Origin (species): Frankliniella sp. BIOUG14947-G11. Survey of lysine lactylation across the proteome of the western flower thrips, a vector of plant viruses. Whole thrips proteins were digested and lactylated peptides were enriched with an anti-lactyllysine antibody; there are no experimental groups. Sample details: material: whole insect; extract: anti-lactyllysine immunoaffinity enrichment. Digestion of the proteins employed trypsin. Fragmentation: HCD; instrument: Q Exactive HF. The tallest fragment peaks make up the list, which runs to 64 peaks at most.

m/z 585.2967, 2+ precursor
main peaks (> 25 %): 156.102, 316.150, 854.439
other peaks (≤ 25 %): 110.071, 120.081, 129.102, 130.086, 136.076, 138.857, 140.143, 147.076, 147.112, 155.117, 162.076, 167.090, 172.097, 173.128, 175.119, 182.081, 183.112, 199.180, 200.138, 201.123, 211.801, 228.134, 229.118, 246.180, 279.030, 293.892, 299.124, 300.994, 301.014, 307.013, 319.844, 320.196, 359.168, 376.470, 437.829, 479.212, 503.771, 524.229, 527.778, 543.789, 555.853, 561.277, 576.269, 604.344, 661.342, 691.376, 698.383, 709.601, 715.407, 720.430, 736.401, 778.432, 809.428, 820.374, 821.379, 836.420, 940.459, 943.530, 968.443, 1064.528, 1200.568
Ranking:
- DK(+72.02)YSPNFVK	likely
Measured neutral mass: 1168.579 Da
Interpreted peaks: 120.08 (imm(F)); 129.10 (y1-H2O); 130.09 (y1-NH3); 136.08 (imm(Y)); 147.11 (y1); 246.18 (y2); 299.12 (b2-NH3); 316.15 (b2); 359.17 (int. PNF); 479.21 (b3); 527.78 (y8^2+); 604.34 (y5); 691.38 (y6); 836.42 (y7-H2O); 854.44 (y7)